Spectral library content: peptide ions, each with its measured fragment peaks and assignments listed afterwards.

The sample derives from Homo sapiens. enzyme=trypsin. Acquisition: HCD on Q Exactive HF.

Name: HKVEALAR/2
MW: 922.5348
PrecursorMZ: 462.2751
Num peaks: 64
129.103 54
130.065 2
130.087 10
138.066 4
147.113 11
155.094 3
158.092 8 y1-17
164.595 5
167.056 4
173.129 3
175.119 35 y1
183.150 3
185.129 4 int. AL
187.598 3
201.088 4 int. EA
201.123 5 int. VE-28
209.140 7
229.120 6 int. VE
229.130 7 y2-17
231.124 4
237.135 4
240.135 3
246.157 4 y2
248.150 16 b2-18
253.167 3
254.654 5
258.144 9
266.161 14 b2
268.651 3
276.156 4
300.155 14 int. VEA
314.172 3 int. EAL
342.213 5 y3-17
347.220 9 b3-18
359.029 18
359.241 3 y3
365.231 3 b3
393.746 3 y7(2+)
413.245 4
416.921 28
425.893 3
430.278 27 y4
434.931 13
441.888 2
444.971 4
453.270 3 parent-18(2+)
457.878 3
470.878 6
479.886 5
480.878 3
508.298 6
536.295 19
541.315 3 y5-18
559.320 30 y5
621.385 7
622.369 3
649.377 3
658.389 100 y6
731.193 2
750.426 4
769.465 3 y7-17
778.421 4
786.484 44 y7
796.450 3
Assignment confidence: very high, 99%

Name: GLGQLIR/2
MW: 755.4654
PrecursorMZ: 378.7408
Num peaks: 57
129.066 3
130.098 1
141.067 2
143.118 100 a2
146.590 4
146.841 1
152.034 3
156.113 6
157.108 1 y1-18
158.093 8 y1-17
165.103 1
169.061 10
171.113 18 b2
175.119 44 y1
186.088 39 int. GQ
193.097 4
196.145 1
197.129 2
199.181 10 int. LI-28
210.124 3 b3-18
211.181 1
214.155 1 int. QL-28
215.114 2
224.139 2
227.175 5 int. LI
228.135 2 b3
228.170 1
237.123 2
242.150 1 int. QL
245.161 1
253.166 1
254.150 4
256.171 3
271.177 16 y2-17
276.661 5
282.145 3
288.203 17 y2
293.161 2
299.172 26 int. LGQ
321.156 3
328.198 1
352.708 3
361.222 2
366.250 2
367.233 3
384.261 10 y3-17
389.218 1
401.287 26 y3
412.255 2 int. LGQL
511.336 2 y4-18
512.320 9 y4-17
529.346 9 y4
551.330 4
552.316 4
568.357 1
569.341 10 y5-17
586.367 94 y5
Assignment confidence: very high, 99%